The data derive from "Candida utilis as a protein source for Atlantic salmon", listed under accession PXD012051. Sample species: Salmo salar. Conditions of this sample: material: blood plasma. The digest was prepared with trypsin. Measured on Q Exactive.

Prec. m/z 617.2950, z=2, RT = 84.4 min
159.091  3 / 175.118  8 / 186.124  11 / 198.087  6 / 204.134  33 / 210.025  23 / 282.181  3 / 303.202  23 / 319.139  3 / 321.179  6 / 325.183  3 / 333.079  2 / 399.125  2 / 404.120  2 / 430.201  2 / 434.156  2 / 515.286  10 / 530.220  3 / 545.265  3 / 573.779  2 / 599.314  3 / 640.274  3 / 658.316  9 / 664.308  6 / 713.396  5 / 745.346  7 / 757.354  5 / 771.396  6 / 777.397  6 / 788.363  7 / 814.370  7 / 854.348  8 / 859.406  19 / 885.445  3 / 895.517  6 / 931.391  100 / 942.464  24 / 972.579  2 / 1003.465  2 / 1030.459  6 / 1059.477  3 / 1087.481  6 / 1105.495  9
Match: SGFGNIAFDVGK and a sodium ion in place of a proton (+21.982 Da), position not fixed by the fragments (prob. 90%)
Precursor neutral mass: 1232.575 Da
Assignments: 931.391 (b9+), 204.134 (y2+), 942.464 (y9+), 303.202 (y3+), 186.124 (y2-H2O+), 658.316 (y6+), 1087.481 (b11+), 771.396 (y7+), 1030.459 (b10+), 885.445 (y8+), 319.139 (internal FGN), 545.265 (y10++), 573.779 (y11++)